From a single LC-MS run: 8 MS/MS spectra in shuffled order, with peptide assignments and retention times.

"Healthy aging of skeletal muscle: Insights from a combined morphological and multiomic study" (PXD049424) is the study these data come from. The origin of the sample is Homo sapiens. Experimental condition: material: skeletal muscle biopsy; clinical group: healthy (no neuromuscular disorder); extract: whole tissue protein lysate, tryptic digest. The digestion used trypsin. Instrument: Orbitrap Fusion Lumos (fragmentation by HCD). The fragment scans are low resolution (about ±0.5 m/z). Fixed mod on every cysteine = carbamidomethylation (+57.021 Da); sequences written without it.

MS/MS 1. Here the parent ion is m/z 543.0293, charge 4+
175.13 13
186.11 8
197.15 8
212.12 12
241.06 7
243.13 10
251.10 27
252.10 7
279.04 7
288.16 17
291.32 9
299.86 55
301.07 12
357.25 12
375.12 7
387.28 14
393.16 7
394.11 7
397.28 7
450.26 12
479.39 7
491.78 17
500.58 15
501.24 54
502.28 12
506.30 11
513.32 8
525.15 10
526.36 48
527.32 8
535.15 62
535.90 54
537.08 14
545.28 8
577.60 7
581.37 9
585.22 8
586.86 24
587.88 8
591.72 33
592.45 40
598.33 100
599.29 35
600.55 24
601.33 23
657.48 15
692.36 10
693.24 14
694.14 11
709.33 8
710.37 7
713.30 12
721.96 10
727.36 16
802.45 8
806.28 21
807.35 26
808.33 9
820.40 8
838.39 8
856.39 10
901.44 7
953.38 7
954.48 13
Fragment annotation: 175.13 (y1+) | 288.16 (y2+) | 387.28 (y3+) | 501.24 (y4+) | 251.10 (y4++) | 598.33 (y5+) | 299.86 (y5++) | 727.36 (y6+) | 856.39 (y7+) | 585.22 (b4+) | 713.30 (b5+) | 357.25 (b5++) | 450.26 (b6++) | 657.48 (b10++) | 721.96 (b11++) | 709.33 (y6-H2O+) | 838.39 (y7-H2O+) | 535.15 (b8-H2O++) | 591.72 (b9-H2O++) | 502.28 (y4+ M+1) | 599.29 (y5+ M+1)
ID: HYFHQWTSLLEEPNVIR (99%)
Recorded at 61.0 min

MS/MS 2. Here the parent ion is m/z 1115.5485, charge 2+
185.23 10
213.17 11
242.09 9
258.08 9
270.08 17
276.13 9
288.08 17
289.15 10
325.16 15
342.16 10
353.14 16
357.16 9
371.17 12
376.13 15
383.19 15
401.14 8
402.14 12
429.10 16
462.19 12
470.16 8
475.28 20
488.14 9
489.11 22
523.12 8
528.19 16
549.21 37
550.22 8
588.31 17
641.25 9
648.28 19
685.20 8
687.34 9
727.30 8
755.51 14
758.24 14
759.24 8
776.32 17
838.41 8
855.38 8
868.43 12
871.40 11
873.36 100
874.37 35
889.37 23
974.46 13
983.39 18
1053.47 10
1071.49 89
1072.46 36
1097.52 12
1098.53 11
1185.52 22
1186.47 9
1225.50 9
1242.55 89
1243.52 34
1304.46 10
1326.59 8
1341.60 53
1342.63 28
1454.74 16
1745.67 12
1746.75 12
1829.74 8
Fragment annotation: 276.13 (y2+) | 462.19 (y3+) | 549.21 (y4+) | 873.36 (y7+) | 974.46 (y8+) | 1071.49 (y9+) | 1185.52 (y10+) | 1242.55 (y11+) | 1341.60 (y12+) | 1454.74 (y13+) | 1829.74 (y16+) | 288.08 (b3+) | 401.14 (b4+) | 488.14 (b5+) | 889.37 (b8+) | 258.08 (y2-H2O+) | 855.38 (y7-H2O+) | 1053.47 (y9-H2O+) | 1225.50 (y11-NH3+) | 270.08 (b3-H2O+) | 383.19 (b4-H2O+) | 470.16 (b5-H2O+) | 758.24 (b7-H2O+) | 871.40 (b8-H2O+) | 648.28 (y5+ or b6+) | 776.32 (y6+ or b7+) | 550.22 (y4+ M+1) | 874.37 (y7+ M+1) | 1072.46 (y9+ M+1) | 1186.47 (y10+ M+1) | 1243.52 (y11+ M+1) | 1342.63 (y12+ M+1)
ID: DATLSCQIVGNPTPQVSWEK (99%)
Recorded at 62.1 min

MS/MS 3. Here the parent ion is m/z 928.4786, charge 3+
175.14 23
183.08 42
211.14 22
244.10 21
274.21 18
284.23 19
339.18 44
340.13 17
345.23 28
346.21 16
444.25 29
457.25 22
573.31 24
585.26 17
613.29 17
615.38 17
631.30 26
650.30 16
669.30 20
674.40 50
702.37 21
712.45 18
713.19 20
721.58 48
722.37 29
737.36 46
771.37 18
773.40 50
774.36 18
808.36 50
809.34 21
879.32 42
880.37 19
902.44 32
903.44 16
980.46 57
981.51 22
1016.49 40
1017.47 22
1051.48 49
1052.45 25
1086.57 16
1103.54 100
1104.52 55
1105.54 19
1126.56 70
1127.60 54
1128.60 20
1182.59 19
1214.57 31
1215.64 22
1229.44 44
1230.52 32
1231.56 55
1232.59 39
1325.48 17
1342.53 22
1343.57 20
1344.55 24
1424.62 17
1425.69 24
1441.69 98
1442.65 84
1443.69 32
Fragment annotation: 175.14 (y1+) | 274.21 (y2+) | 345.23 (y3+) | 444.25 (y4+) | 573.31 (y5+) | 674.40 (y6+) | 773.40 (y7+) | 902.44 (y8+) | 1016.49 (y9+) | 1103.54 (y10+) | 1231.56 (y11+) | 1344.55 (y12+) | 1441.69 (y13+) | 721.58 (y13++) | 457.25 (b6+) | 585.26 (b7+) | 771.37 (b8+) | 1229.44 (b12+) | 615.38 (b12++) | 1342.53 (b13+) | 1086.57 (y10-NH3+) | 1214.57 (y11-NH3+) | 712.45 (y13-H2O++) | 774.36 (y7+ M+1) | 903.44 (y8+ M+1) | 1017.47 (y9+ M+1) | 1104.52 (y10+ M+1) | 1215.64 (y11-NH3+ M+1) | 1230.52 (b12+ M+1) | 1232.59 (y11+ M+1) | 1343.57 (b13+ M+1) | 1442.65 (y13+ M+1)
ID: AGATGVQWCLQGLPLQSNEVTEVAVR (99%)
Recorded at 80.6 min

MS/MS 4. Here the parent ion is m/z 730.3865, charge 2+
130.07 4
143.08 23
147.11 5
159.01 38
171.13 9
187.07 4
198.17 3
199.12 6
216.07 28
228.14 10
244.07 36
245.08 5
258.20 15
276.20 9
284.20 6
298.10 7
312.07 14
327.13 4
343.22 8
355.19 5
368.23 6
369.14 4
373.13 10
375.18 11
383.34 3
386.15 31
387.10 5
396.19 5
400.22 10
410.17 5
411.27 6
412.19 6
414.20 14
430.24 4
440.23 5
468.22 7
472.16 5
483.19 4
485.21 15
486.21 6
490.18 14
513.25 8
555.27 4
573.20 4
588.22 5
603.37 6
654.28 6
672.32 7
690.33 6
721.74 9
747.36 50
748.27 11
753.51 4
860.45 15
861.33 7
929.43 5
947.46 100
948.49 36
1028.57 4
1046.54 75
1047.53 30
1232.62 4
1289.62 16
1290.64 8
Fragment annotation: 147.11 (y1+) | 276.20 (y2+) | 375.18 (y3+) | 490.18 (y4+) | 603.37 (y5+) | 690.33 (y6+) | 747.36 (y7+) | 860.45 (y8+) | 947.46 (y9+) | 1046.54 (y10+) | 1232.62 (y11+) | 1289.62 (y12+) | 171.13 (b2+) | 228.14 (b3+) | 414.20 (b4+) | 513.25 (b5+) | 130.07 (y1-NH3+) | 258.20 (y2-H2O+) | 472.16 (y4-H2O+) | 672.32 (y6-H2O+) | 929.43 (y9-H2O+) | 1028.57 (y10-H2O+) | 396.19 (b4-H2O+) | 143.08 (a2+) | 386.15 (a4+) | 485.21 (a5+) | 159.01 (immonium W) | 748.27 (y7+ M+1) | 861.33 (y8+ M+1) | 948.49 (y9+ M+1) | 1047.53 (y10+ M+1) | 1290.64 (y12+ M+1)
ID: GIGWVSIGSLDVEK (90%)
Recorded at 70.7 min

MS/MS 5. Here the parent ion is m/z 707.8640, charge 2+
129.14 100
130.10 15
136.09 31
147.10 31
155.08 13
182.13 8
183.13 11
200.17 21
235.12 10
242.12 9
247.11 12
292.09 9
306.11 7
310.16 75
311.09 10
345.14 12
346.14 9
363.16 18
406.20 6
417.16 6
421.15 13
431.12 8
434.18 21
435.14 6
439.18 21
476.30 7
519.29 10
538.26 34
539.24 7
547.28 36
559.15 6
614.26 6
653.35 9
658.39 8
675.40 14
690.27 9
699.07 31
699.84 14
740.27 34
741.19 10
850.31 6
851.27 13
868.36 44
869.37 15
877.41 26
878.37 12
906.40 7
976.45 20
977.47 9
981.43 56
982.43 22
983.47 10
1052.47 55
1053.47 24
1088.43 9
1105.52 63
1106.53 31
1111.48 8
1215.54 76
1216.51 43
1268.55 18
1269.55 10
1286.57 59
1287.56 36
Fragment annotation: 147.10 (y1+) | 310.16 (y2+) | 439.18 (y3+) | 538.26 (y4+) | 653.35 (y5+) | 740.27 (y6+) | 868.36 (y7+) | 981.43 (y8+) | 1052.47 (y9+) | 1215.54 (y10+) | 1286.57 (y11+) | 200.17 (b2+) | 363.16 (b3+) | 434.18 (b4+) | 547.28 (b5+) | 675.40 (b6+) | 877.41 (b8+) | 976.45 (b9+) | 1105.52 (b10+) | 1268.55 (b11+) | 129.14 (y1-H2O+) | 292.09 (y2-H2O+) | 421.15 (y3-H2O+) | 850.31 (y7-H2O+) | 851.27 (y7-NH3+) | 182.13 (b2-H2O+) | 183.13 (b2-NH3+) | 345.14 (b3-H2O+) | 417.16 (b4-NH3+) | 658.39 (b6-NH3+) | 1088.43 (b10-NH3+) | 406.20 (a4+) | 519.29 (a5+) | 699.07 (precursor-H2O++) | 136.09 (immonium Y) | 435.14 (b4+ M+1) | 539.24 (y4+ M+1) | 741.19 (y6+ M+1) | 869.37 (y7+ M+1) | 878.37 (b8+ M+1) | 977.47 (b9+ M+1) | 982.43 (y8+ M+1) | 1053.47 (y9+ M+1) | 1106.53 (b10+ M+1) | 1216.51 (y10+ M+1) | 1287.56 (y11+ M+1)
ID: KAYALQSDVEYK (99%)
Recorded at 20.5 min

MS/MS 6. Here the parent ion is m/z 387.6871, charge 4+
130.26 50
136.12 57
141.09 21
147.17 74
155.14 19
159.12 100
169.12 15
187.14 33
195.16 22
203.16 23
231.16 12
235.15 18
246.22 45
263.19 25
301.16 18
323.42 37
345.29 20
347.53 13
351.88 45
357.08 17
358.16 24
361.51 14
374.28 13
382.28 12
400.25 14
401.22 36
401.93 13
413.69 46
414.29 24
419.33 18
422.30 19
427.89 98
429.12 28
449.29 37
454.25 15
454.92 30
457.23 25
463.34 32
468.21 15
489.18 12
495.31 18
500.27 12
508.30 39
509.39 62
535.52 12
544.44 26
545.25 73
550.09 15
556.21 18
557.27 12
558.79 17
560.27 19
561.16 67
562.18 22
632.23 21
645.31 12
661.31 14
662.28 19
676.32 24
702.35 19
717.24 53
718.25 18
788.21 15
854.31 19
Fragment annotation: 147.17 (y1+) | 246.22 (y2+) | 345.29 (y3+) | 508.30 (y4+) | 645.31 (y5+) | 323.42 (y5++) | 702.35 (y6+) | 351.88 (y6++) | 401.22 (y7++) | 454.92 (y11+++) | 717.24 (y12++) | 187.14 (b2+) | 632.23 (b5+) | 374.28 (b6++) | 169.12 (b2-H2O+) | 159.12 (a2+) | 136.12 (immonium Y)
ID: DACREDVGHYVVK (99%)
Recorded at 15.6 min

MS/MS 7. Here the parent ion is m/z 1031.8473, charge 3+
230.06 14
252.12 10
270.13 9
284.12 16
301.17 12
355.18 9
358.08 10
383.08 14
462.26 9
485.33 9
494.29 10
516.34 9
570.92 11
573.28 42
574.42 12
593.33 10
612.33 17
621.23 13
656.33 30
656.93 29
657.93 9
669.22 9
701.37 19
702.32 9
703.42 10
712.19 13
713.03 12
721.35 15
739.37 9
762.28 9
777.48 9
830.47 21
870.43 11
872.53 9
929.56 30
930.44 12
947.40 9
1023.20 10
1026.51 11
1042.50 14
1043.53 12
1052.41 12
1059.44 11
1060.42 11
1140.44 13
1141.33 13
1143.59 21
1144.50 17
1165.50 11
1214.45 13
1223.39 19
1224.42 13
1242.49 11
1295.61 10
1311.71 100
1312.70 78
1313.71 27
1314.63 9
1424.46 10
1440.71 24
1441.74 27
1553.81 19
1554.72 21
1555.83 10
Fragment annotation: 573.28 (y5+) | 701.37 (y6+) | 830.47 (y7+) | 929.56 (y8+) | 1042.50 (y9+) | 1143.59 (y10+) | 1311.71 (y12+) | 656.33 (y12++) | 1440.71 (y13+) | 1553.81 (y14+) | 777.48 (y14++) | 870.43 (y16++) | 1295.61 (y23++) | 230.06 (b2+) | 301.17 (b3+) | 358.08 (b4+) | 762.28 (b7+) | 1140.44 (b10+) | 1026.51 (b19++) | 284.12 (b3-NH3+) | 1223.39 (b11-H2O+) | 1424.46 (b13-NH3+) | 721.35 (b13++ or y13++) | 574.42 (y5+ M+1) | 702.32 (y6+ M+1) | 930.44 (y8+ M+1) | 1043.53 (y9+ M+1) | 1144.50 (y10+ M+1) | 1312.70 (y12+ M+1) | 1441.74 (y13+ M+1) | 1554.72 (y14+ M+1)
ID: NDAGM[+15.9949]QECFATLSVLEPATIVEKPESIK (99%)
Recorded at 73.6 min

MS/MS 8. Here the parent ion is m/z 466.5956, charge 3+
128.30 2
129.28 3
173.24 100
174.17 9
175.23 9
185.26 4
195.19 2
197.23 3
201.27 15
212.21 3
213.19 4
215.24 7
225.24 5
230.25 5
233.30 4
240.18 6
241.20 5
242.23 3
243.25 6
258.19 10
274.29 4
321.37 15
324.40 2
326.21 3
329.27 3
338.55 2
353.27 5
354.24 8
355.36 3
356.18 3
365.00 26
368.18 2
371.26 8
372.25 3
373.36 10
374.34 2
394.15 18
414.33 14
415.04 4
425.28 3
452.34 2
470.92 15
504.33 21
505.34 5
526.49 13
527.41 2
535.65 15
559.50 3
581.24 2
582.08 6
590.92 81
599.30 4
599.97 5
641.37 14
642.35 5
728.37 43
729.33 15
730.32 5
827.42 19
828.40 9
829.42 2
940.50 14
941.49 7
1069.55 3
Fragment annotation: 175.23 (y1+) | 274.29 (y2+) | 373.36 (y3+) | 504.33 (y4+) | 641.37 (y5+) | 321.37 (y5++) | 728.37 (y6+) | 365.00 (y6++) | 827.42 (y7+) | 414.33 (y7++) | 940.50 (y8+) | 470.92 (y8++) | 1069.55 (y9+) | 535.65 (y9++) | 599.30 (y10++) | 201.27 (b2+) | 329.27 (b3+) | 526.49 (y9-H2O++) | 173.24 (a2+) | 374.34 (y3+ M+1) | 505.34 (y4+ M+1) | 642.35 (y5+ M+1) | 729.33 (y6+ M+1) | 828.40 (y7+ M+1) | 941.49 (y8+ M+1)
ID: SLQELVSHMVVR (90%)
Recorded at 57.3 min